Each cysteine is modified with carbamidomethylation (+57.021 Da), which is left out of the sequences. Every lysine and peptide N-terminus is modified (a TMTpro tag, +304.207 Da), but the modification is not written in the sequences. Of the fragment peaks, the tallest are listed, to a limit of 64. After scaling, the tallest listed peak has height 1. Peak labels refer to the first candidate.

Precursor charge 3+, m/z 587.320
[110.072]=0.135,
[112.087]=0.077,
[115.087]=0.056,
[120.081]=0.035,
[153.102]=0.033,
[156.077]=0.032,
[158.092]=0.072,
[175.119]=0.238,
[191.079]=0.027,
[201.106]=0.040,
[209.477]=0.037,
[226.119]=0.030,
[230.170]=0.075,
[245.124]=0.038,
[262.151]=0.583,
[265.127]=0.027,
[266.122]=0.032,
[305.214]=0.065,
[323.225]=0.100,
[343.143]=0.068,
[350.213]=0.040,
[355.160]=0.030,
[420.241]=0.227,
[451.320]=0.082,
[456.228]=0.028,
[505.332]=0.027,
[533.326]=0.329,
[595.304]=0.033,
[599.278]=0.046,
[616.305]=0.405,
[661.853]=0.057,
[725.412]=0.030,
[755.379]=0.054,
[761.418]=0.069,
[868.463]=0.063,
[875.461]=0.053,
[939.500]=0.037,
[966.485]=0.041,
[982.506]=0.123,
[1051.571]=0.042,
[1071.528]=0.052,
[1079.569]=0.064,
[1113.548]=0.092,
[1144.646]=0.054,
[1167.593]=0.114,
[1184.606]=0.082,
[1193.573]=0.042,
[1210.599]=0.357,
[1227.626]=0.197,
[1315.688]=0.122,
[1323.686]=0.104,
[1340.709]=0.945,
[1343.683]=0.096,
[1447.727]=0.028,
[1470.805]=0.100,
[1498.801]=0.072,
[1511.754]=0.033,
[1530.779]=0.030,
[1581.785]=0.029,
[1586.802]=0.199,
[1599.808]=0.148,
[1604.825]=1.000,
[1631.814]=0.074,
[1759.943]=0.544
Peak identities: y11 1340.709, y2 262.151, p 1759.943, y5 616.305, y10-NH3 1210.599, b2 533.326, y1 175.119, b1 420.241, y10 1227.626, y8-NH3 982.506, y11-NH3 1323.686, a10 1470.805, y9-NH3 1113.548, immonium R-NH3 112.087, y1-NH3 158.092, b10 1498.801, b4 761.418, internal PMN 343.143, intact tag 305.214, y7-NH3 868.463, y11-H2O(2+) 661.853, y6-NH3 755.379, b7 1144.646, b5 875.461, y5-NH3 599.278, y2-NH3 245.124, internal PQ 226.119, internal PQE 355.160, internal LPMN 456.228, a2 505.332
Top hit: DLPMNLRPQESR
Probability correct: 99%
Close rivals: none
PTMs: only the fixed ones
Formula: C68[13C]7H127N21[15N]2O23S
Calculated monoisotopic mass: 1758.9371 Da
Matched intensity: 63%
Backbone bonds with an ion: 7 of 11
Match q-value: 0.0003
Taxon: Python bivittatus
Order not fixed by the main ion series: P3-M4, L6-R7, P8-E10

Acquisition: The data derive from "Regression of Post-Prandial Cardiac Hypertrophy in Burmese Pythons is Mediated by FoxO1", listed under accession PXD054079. Sampled organism(s): Python bivittatus. Protease used: trypsin. Instrument of acquisition: Q Exactive HF-X. Processing: isotope clusters collapsed and converted to charge 1; other peaks left as measured.